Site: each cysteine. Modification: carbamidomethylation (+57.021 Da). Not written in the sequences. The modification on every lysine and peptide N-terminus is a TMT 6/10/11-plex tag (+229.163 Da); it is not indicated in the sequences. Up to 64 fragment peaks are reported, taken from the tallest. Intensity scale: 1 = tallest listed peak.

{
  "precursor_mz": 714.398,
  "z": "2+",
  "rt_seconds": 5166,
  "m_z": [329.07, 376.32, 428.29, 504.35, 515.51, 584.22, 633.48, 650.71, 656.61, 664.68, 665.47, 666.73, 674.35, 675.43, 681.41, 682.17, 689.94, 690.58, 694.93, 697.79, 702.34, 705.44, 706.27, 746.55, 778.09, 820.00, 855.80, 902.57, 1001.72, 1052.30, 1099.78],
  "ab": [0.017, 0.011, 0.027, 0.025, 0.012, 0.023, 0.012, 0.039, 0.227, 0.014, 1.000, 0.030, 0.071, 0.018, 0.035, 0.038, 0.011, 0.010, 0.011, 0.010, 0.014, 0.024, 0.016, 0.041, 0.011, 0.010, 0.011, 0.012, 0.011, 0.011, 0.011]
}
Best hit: VVSS[Phospho]IEQK
Confidence: fairly confident, 90%
Lower-ranked matches: VVS[Phospho]SIEQK [doubtful, 10%]
Same sequence; the site is what is uncertain.
Mods: phosphorylation on S4 | Theoretical neutral mass: 1426.7838 Da | Matched intensity: 66% | Bonds covered: 3 of 7 | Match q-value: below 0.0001
Fragment annotation under the best match: 504.35 = y2 | 746.55 = y4 | 428.29 = b2 | 682.17 = b4 | 902.57 = y6-H3PO4 | 584.22 = b4-H3PO4 | 665.47 = p-H3PO4++ | 705.44 = p-H2O++

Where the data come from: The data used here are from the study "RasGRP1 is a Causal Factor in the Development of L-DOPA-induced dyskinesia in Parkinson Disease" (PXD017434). Material from Mus musculus was analysed. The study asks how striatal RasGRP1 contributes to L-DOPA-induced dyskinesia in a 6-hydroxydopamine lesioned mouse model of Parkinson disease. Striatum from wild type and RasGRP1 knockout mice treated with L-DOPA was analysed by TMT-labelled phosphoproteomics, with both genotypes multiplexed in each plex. Experimental condition: material: striatum; treatment: L-DOPA; extract: phosphopeptide enrichment (Fe-NTA). The protein sample was treated with trypsin for digestion. Instrument = Orbitrap Fusion; fragmentation = CID. Fragment tolerance: 0.5 m/z.